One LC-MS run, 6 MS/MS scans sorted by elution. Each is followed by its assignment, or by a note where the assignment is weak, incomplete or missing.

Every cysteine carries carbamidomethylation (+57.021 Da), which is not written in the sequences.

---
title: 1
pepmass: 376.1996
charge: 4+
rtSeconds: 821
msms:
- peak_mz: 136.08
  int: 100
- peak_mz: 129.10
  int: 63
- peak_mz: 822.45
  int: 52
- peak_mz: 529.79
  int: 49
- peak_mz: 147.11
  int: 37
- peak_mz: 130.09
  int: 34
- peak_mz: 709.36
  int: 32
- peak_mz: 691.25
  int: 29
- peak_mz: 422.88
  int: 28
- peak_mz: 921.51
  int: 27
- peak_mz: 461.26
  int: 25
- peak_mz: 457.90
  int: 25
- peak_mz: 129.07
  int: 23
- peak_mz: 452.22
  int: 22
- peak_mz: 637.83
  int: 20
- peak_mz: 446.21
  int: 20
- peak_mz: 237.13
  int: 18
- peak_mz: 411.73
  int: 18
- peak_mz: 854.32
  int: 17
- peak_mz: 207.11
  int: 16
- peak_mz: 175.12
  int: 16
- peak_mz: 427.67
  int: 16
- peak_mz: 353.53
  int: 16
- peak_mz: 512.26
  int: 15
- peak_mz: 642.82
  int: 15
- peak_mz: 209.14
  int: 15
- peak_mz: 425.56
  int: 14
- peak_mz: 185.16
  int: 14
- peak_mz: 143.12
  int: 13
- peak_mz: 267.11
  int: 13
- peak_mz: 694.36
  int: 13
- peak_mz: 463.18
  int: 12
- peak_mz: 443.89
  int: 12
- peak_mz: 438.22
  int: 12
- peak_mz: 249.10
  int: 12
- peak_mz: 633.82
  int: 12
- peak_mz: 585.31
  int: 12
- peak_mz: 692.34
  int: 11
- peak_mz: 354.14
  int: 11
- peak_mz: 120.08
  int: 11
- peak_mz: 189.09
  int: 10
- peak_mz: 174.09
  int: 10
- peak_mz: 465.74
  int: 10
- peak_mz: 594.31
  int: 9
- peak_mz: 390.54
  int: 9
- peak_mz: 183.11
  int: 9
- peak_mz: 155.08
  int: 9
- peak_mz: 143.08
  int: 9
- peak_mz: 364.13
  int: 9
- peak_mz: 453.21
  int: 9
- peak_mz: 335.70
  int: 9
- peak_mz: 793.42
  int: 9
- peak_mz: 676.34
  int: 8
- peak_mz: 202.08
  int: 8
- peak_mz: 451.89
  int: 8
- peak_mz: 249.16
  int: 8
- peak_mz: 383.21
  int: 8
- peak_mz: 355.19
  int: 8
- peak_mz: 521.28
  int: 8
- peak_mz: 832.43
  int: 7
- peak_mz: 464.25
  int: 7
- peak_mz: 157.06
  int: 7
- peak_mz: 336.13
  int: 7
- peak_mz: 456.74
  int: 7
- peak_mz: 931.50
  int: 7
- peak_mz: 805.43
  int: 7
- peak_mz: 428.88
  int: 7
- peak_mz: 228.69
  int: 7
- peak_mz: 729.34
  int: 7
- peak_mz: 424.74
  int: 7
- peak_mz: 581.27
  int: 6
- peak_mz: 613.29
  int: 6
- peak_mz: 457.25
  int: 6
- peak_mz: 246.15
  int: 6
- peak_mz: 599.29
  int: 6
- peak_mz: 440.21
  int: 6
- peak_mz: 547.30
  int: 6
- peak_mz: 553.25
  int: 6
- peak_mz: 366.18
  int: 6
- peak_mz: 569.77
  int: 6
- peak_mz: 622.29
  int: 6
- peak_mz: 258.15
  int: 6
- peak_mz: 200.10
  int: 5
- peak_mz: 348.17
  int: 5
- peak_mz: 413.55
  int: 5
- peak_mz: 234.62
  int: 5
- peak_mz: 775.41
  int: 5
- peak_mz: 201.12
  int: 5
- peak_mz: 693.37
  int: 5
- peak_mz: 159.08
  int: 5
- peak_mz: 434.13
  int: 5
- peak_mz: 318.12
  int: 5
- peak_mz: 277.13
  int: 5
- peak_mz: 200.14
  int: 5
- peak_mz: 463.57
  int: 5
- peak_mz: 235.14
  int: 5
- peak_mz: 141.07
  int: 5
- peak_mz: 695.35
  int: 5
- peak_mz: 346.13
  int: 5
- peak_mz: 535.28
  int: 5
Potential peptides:
1. INSEHVIYRND(+14.02)K [moderate, 80%]
2. INSEHVIYR(+14.02)NDK [very low, 10%]
Positional isomers that this scan does not fully resolve.
Peak identities (top candidate): 129.10 y1-H2O, 130.09 y1-NH3, 136.08 immonium Y, 147.11 y1, 200.14 a2, 258.15 y2-H2O, 336.13 int(SEH-H2O), 348.17 int(EHV-H2O), 353.53 y8(3+), 354.14 int(SEH), 355.19 y5(2+), 366.18 int(EHV), 411.73 y6(2+), 425.56 y10(3+), 453.21 int(SEHV), 461.26 y7(2+), 463.57 y11(3+), 521.28 y8-NH3(2+), 529.79 y8(2+), 547.30 int(IYRN), 581.27 b5, 585.31 y9-H2O(2+), 594.31 y9(2+), 637.83 y10(2+), 692.34 y5-NH3, 709.36 y5, 775.41 b7-H2O, 793.42 b7, 805.43 y6-NH3, 822.45 y6, 921.51 y7

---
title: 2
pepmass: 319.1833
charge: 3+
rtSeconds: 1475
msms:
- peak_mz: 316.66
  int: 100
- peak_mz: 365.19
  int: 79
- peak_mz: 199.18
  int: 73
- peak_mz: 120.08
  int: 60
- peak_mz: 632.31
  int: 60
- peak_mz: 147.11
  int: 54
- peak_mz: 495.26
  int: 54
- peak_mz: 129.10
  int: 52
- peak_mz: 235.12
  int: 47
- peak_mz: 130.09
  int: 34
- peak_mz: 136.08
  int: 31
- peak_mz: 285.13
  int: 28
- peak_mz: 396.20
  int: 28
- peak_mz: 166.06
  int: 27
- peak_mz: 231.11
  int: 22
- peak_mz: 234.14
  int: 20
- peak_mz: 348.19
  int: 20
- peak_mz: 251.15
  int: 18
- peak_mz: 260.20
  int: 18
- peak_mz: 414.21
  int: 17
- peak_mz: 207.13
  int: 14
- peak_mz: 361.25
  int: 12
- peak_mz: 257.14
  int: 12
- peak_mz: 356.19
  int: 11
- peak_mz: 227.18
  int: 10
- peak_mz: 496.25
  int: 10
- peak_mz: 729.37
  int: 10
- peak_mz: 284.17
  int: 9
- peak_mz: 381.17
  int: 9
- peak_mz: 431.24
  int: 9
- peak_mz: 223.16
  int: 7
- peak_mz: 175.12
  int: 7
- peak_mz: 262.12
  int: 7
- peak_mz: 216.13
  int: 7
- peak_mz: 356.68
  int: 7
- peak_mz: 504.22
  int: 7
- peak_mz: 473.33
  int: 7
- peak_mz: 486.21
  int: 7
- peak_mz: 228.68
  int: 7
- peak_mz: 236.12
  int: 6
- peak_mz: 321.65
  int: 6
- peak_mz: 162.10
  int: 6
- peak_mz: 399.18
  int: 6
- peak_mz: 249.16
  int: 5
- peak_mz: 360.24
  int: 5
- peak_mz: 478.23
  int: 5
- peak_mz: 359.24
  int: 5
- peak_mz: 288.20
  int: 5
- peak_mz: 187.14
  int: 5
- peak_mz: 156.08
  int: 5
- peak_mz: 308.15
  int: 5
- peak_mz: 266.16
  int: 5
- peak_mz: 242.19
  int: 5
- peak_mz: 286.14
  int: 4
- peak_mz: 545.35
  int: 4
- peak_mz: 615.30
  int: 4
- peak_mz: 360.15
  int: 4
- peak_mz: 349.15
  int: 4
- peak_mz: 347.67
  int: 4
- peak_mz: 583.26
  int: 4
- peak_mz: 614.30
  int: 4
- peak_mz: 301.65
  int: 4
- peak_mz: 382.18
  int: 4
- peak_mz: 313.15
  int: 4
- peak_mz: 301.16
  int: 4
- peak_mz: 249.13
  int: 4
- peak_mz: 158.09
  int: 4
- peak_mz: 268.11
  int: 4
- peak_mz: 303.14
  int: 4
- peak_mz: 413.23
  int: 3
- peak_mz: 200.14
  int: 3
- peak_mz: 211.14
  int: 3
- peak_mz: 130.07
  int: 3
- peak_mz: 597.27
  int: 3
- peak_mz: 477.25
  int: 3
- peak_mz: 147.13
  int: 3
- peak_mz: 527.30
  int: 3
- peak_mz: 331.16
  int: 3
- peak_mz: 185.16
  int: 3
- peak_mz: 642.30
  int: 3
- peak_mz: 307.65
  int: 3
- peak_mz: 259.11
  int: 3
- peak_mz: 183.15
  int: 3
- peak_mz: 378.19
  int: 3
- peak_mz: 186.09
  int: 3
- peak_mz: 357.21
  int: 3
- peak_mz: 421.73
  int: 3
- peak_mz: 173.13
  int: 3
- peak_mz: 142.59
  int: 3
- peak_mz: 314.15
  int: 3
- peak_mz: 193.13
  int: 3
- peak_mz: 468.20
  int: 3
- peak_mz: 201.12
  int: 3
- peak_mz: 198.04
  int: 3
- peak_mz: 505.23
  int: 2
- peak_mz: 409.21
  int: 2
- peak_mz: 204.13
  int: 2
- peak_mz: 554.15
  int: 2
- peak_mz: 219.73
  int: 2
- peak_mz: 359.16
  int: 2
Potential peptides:
1. LLPHFNSK [very high, 99%]
Peak identities: 120.08 immonium F, 129.10 y1-H2O, 130.09 y1-NH3, 147.11 y1, 183.15 int(LP-CO), 199.18 a2, 207.13 int(PH-CO), 211.14 int(LP), 216.13 y2-H2O, 227.18 b2, 234.14 y2, 235.12 int(PH), 257.14 int(HF-CO), 262.12 int(FN), 285.13 int(HF), 307.65 y5-H2O(2+), 308.15 y5-NH3(2+), 316.66 y5(2+), 331.16 y3-NH3, 348.19 y3, 349.15 int(FNS), 356.19 y6-H2O(2+), 365.19 y6(2+), 399.18 int(HFN), 421.73 y7(2+), 478.23 y4-NH3, 486.21 int(HFNS), 495.26 y4, 583.26 int(PHFNS), 614.30 y5-H2O, 632.31 y5, 729.37 y6

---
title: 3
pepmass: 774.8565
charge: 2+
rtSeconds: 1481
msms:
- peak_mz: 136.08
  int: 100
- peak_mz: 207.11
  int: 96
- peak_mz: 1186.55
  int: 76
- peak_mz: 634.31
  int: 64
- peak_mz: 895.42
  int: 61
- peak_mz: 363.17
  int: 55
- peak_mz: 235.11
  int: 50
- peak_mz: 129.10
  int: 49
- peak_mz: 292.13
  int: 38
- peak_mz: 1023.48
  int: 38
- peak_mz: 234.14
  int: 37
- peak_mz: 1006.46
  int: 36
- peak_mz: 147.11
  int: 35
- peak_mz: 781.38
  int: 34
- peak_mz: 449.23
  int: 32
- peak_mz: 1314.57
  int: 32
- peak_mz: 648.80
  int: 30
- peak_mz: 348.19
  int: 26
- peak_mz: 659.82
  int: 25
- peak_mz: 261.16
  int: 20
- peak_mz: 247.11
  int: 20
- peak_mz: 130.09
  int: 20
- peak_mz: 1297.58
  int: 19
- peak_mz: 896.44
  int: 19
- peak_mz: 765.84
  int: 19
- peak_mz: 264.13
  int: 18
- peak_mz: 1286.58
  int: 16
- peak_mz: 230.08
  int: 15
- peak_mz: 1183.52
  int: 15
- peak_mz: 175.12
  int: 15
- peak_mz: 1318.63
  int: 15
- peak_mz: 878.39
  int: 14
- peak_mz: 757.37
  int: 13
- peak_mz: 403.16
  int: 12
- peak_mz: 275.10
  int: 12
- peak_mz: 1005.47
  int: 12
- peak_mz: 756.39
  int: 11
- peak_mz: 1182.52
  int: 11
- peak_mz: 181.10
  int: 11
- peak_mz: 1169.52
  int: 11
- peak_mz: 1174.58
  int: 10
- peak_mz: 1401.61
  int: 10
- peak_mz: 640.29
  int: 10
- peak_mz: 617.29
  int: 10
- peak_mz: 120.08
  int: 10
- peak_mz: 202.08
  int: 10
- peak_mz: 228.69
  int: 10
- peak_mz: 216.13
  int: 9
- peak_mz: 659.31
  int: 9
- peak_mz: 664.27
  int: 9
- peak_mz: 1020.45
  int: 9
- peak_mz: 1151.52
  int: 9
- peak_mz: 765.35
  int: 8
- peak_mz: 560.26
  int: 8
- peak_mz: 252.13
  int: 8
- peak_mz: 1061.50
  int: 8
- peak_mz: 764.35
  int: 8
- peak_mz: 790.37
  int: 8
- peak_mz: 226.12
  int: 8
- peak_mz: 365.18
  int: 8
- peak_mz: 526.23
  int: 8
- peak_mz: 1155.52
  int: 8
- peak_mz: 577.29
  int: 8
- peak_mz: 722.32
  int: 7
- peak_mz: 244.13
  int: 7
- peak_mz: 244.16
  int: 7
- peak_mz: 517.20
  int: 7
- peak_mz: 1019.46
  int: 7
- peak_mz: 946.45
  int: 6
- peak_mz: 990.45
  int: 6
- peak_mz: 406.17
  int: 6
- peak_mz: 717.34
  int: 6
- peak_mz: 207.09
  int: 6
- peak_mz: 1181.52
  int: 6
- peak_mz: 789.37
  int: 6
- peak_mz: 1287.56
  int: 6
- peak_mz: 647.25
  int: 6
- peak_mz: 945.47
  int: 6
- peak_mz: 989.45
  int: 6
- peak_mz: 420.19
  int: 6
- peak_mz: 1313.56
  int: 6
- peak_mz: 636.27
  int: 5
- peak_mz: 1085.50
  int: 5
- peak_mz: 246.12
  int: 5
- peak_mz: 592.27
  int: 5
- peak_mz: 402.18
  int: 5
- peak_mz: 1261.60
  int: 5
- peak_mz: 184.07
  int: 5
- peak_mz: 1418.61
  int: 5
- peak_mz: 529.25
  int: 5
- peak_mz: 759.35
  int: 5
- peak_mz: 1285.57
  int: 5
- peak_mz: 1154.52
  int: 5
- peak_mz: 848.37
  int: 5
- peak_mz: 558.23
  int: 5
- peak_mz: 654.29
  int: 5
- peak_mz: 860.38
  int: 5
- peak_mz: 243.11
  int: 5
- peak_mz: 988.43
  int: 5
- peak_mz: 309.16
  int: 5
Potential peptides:
1. AYQYQNFGQTSNK [very high, 99%]
Peak identities: 120.08 immonium F, 129.10 y1-H2O, 130.09 y1-NH3, 136.08 immonium Y, 147.11 y1, 184.07 int(SN-H2O), 202.08 int(SN), 207.11 a2, 235.11 b2, 243.11 int(QN), 244.13 y2-NH3, 261.16 y2, 264.13 int(YQ-CO), 292.13 int(YQ), 348.19 y3, 363.17 b3, 406.17 int(YQN), 420.19 int(QYQ), 449.23 y4, 526.23 b4, 560.26 y5-NH3, 577.29 y5, 617.29 y6-NH3, 634.31 y6, 636.27 b5-H2O, 648.80 y11-H2O(2+), 654.29 b5, 764.35 y7-NH3, 765.84 p-H2O(2+), 781.38 y7, 878.39 y8-NH3, 895.42 y8, 1005.47 y9-H2O, 1006.46 y9-NH3, 1023.48 y9, 1169.52 y10-NH3, 1183.52 b10-H2O, 1186.55 y10, 1297.58 y11-NH3

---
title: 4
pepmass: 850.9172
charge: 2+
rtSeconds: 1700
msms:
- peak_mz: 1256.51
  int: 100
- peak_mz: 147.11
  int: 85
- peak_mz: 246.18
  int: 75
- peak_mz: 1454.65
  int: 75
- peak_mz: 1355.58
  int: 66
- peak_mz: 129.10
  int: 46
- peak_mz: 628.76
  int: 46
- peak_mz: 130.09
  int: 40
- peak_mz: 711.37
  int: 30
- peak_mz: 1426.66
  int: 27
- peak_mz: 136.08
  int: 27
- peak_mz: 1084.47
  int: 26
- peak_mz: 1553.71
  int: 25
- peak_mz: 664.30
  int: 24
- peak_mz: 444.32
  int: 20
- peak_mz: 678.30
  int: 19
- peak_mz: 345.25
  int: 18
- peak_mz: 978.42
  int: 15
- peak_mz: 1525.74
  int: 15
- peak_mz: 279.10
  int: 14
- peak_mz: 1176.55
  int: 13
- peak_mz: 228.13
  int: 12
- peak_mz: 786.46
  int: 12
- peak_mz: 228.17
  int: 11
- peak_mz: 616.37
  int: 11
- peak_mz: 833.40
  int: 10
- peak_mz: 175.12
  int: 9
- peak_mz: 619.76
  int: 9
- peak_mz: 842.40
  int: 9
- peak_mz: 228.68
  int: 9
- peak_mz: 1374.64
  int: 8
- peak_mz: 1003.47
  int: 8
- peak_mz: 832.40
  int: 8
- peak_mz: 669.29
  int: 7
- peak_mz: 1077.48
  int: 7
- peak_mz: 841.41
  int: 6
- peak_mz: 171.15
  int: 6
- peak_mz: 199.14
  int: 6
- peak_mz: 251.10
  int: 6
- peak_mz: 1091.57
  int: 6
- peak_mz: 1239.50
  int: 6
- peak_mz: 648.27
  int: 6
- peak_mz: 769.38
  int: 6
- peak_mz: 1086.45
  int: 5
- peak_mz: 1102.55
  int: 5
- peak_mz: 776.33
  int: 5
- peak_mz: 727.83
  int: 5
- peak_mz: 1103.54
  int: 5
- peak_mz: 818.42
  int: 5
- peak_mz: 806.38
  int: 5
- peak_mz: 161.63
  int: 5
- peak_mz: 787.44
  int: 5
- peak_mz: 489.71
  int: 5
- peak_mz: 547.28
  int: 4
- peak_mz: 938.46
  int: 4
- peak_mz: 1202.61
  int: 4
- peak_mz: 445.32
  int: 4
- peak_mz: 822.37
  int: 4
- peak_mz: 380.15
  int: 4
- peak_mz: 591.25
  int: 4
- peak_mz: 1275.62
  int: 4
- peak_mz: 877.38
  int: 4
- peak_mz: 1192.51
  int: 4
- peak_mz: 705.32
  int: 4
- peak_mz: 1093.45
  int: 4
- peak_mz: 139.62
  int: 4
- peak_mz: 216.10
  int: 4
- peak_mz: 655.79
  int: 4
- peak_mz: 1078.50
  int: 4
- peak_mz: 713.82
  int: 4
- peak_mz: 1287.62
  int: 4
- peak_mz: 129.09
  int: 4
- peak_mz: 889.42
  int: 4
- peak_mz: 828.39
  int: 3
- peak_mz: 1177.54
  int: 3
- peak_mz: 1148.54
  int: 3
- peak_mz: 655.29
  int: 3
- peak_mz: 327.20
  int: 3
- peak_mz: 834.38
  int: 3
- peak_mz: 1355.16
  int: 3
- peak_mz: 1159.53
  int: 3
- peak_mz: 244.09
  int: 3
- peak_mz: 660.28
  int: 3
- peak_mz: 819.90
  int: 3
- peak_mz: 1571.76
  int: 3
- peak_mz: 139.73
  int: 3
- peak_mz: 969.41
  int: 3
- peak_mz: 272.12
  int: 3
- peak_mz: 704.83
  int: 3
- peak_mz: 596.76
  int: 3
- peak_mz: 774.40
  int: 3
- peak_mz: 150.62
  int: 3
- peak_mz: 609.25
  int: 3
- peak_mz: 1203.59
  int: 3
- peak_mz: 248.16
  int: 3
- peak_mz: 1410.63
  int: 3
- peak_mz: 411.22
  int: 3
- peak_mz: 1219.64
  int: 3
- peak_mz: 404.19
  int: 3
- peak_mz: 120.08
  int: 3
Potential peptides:
1. YDTTQGRFDGDVVVK picked at isotope +1 [very high, 99%]
Peak identities: 120.08 immonium F, 129.10 y1-H2O, 130.09 y1-NH3, 136.08 immonium Y, 147.11 y1, 171.15 int(VV-CO), 199.14 int(VV), 228.17 y2-H2O, 246.18 y2, 251.10 a2, 272.12 int(GDV), 279.10 b2, 345.25 y3, 380.15 b3, 444.32 y4, 591.25 b5-H2O, 609.25 b5, 616.37 y6, 619.76 b11-H2O(2+), 628.76 b11(2+), 648.27 b6-H2O, 669.29 b12-H2O(2+), 678.30 b12(2+), 711.37 y13(2+), 727.83 b13(2+), 822.37 b7, 841.41 p-H2O(2+), 1084.47 b9, 1091.57 y10, 1202.61 y11-NH3, 1219.64 y11, 1239.50 b11-NH3, 1256.51 b11, 1355.58 b12, 1426.66 a13, 1454.65 b13, 1553.71 b14

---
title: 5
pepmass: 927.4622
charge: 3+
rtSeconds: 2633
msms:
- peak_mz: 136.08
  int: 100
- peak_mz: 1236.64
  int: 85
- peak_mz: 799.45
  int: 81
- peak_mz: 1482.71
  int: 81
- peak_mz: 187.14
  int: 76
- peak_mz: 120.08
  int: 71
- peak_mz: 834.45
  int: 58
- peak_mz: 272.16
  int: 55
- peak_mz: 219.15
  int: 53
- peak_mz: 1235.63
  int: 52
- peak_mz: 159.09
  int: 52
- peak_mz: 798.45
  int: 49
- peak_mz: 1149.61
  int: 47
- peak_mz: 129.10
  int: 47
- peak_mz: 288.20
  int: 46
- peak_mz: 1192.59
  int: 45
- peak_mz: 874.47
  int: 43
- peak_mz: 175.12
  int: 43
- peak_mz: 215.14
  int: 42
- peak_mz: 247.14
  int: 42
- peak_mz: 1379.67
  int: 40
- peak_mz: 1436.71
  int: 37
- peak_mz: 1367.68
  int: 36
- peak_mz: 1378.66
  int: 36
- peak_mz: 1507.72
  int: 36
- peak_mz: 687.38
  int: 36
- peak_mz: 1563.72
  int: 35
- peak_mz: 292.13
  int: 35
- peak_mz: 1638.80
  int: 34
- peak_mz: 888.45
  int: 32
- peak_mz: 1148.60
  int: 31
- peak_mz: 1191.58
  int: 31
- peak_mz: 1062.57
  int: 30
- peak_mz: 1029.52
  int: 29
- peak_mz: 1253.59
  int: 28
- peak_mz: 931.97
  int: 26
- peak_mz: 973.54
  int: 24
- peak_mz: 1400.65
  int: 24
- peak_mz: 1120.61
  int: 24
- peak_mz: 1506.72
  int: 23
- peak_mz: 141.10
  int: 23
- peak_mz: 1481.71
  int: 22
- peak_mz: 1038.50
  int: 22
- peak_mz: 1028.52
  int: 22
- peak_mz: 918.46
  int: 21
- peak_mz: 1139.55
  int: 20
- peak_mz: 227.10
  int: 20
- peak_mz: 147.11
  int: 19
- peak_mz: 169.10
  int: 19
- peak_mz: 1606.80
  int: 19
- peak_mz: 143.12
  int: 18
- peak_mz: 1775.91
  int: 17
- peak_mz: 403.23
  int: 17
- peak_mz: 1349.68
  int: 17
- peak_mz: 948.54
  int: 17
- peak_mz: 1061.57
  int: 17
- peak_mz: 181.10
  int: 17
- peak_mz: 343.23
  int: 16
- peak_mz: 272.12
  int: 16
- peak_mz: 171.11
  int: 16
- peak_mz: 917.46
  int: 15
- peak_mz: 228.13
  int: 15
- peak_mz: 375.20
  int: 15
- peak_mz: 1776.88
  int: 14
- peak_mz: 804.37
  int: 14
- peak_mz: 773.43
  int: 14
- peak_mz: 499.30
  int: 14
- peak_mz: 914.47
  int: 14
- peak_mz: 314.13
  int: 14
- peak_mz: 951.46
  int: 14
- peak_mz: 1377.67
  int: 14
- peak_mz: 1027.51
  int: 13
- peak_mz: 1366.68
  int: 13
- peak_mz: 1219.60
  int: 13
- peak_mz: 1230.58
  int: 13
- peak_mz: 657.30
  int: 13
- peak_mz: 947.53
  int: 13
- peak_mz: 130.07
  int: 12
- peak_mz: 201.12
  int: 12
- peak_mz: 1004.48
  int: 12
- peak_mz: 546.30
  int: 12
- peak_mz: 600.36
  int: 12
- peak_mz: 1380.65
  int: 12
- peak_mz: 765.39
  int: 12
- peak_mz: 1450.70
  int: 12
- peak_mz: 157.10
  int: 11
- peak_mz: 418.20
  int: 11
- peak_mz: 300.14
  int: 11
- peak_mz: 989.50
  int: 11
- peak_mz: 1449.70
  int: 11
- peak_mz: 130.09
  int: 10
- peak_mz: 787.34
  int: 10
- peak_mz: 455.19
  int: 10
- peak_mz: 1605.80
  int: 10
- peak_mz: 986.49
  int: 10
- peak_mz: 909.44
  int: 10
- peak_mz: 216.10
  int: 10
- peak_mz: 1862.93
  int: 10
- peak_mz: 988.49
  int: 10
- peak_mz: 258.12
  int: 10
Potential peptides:
1. APMANTAFISPEISNDFVTNLKNER picked at isotope +1 [very high, 99%]
Peak identities: 120.08 immonium F, 141.10 a2, 169.10 b2, 175.12 y1, 300.14 b3, 314.13 int(SPE), 418.20 y3, 546.30 y4, 657.30 b7, 773.43 y6, 787.34 b8-NH3, 804.37 b8, 874.47 y7, 888.45 y15(2+), 917.46 b9, 918.46 b9 isotope, 931.97 y16(2+), 973.54 y8, 986.49 b10-H2O, 988.49 y17(2+), 1004.48 b10, 1120.61 y9, 1139.55 y20-NH3(2+), 1230.58 b12, 1235.63 y10, 1236.64 y10 isotope, 1349.68 y11, 1436.71 y12, 1775.91 y15, 1862.93 y16

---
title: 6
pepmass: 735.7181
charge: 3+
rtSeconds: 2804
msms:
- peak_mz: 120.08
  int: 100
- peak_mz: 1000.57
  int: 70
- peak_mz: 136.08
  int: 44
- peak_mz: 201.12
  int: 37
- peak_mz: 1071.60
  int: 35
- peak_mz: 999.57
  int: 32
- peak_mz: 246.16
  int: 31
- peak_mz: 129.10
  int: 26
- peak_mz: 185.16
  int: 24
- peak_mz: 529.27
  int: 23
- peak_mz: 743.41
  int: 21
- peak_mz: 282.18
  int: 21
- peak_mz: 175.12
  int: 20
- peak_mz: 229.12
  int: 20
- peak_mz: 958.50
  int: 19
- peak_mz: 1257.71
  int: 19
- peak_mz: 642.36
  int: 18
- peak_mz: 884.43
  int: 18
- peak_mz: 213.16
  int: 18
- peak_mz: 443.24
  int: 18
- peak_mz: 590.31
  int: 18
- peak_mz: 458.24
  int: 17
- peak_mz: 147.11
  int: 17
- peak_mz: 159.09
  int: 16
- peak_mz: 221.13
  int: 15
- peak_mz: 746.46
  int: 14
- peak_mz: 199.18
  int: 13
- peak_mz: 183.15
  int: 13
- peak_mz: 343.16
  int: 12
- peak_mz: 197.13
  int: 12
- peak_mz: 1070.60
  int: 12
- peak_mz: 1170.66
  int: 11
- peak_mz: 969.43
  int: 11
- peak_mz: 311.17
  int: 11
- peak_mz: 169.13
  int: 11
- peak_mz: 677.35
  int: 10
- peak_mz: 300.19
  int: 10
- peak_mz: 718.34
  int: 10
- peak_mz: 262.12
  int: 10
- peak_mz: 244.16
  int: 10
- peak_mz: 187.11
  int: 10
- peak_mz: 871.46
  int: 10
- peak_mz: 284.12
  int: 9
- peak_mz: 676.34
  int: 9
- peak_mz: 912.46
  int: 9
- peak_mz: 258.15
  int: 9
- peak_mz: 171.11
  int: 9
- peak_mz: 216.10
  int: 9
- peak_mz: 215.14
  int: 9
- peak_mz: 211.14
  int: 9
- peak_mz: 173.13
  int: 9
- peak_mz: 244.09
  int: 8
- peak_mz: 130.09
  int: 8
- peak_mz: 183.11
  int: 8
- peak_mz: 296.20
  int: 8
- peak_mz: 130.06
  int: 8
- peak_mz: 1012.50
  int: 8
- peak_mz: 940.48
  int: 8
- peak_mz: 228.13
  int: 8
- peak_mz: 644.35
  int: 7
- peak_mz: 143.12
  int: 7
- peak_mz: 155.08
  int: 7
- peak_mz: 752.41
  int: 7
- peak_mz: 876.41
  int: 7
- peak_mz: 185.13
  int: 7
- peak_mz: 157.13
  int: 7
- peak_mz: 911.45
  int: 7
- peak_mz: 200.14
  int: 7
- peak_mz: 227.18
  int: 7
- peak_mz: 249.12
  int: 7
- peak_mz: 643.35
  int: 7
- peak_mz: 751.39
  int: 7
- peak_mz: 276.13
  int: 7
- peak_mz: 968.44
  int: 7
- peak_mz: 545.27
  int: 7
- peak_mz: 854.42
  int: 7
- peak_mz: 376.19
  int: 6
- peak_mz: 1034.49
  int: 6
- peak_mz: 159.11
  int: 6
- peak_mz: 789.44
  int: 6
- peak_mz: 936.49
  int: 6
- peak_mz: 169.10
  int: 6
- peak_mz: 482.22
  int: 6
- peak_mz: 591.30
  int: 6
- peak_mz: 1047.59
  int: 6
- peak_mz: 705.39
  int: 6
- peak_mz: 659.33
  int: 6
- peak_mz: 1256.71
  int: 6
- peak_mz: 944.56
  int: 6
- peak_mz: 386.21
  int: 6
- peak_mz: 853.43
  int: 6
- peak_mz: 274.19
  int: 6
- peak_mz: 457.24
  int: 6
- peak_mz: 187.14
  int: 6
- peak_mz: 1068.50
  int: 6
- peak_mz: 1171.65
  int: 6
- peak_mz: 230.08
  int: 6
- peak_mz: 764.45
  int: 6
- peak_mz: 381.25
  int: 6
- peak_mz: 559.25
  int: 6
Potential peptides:
1. DLFNPVNYAVISQTIAPDAR picked at isotope +1 [very high, 99%]
Peak identities: 120.08 immonium F, 136.08 immonium Y, 175.12 y1, 201.12 a2, 229.12 b2, 246.16 y2, 282.18 int(IAP), 284.12 int(APD), 300.19 int(VIS), 311.17 int(NPV), 376.19 b3, 458.24 y4, 529.27 y5, 545.27 int(PVNYA), 642.36 y6, 743.41 y7, 751.39 y14-NH3(2+), 871.46 y8, 940.48 y9-H2O, 958.50 y9, 1034.49 b9, 1071.60 y10, 1170.66 y11

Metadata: The sample was digested using trypsin. Instrument and fragmentation method: Q Exactive HF, HCD.